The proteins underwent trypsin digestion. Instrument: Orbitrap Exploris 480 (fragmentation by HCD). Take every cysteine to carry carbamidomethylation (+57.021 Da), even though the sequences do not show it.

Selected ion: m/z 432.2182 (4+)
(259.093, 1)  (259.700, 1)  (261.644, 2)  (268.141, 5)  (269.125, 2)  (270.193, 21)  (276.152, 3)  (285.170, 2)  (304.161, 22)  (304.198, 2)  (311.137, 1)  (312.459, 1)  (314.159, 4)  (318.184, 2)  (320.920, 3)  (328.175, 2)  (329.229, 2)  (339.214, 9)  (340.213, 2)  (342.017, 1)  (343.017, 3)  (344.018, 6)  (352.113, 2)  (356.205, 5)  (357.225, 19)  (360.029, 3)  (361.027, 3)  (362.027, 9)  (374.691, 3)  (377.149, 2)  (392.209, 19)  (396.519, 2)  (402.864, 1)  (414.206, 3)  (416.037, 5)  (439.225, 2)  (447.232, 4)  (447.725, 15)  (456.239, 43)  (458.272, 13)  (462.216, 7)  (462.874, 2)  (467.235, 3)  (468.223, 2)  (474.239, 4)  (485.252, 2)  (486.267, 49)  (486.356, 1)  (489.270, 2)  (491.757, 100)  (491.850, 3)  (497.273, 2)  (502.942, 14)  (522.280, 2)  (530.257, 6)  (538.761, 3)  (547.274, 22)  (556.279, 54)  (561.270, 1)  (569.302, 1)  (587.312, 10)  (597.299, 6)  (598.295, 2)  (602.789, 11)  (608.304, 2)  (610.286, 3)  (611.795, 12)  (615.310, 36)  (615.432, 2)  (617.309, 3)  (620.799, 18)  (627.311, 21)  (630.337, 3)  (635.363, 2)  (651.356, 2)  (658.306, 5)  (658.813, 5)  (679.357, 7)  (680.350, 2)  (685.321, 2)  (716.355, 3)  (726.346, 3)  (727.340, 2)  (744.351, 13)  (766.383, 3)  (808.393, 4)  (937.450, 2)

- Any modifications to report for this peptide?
  None.

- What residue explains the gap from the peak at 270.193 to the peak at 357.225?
  The separation is 87.032, consistent with serine (S) at residue mass 87.032.

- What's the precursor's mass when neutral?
  A neutral mass of 1724.844 Da follows from (m/z − 1.00728) × 4.

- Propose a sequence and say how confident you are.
  RISEEEAQRPPEER
Match confidence: 0.99
Next best: nothing close

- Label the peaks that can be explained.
  259.093 int(EE)
270.193 b2
285.170 int(QR)
304.161 y2
314.159 y5++
328.175 y8+++
329.229 a3
339.214 b3-H2O
356.205 int(AQR)
357.225 b3
392.209 y6++
414.206 y10+++
447.232 y7-H2O++
447.725 y7-NH3++
456.239 y7++
458.272 a4
486.267 b4
491.757 y8++
530.257 y4
547.274 y9-H2O++
556.279 y9++
587.312 a5
597.299 b5-H2O
610.286 y5-NH3
611.795 y10-H2O++
615.310 b5
620.799 y10++
627.311 y5
685.321 y11++
716.355 a6
726.346 b6-H2O
744.351 b6
766.383 y6-NH3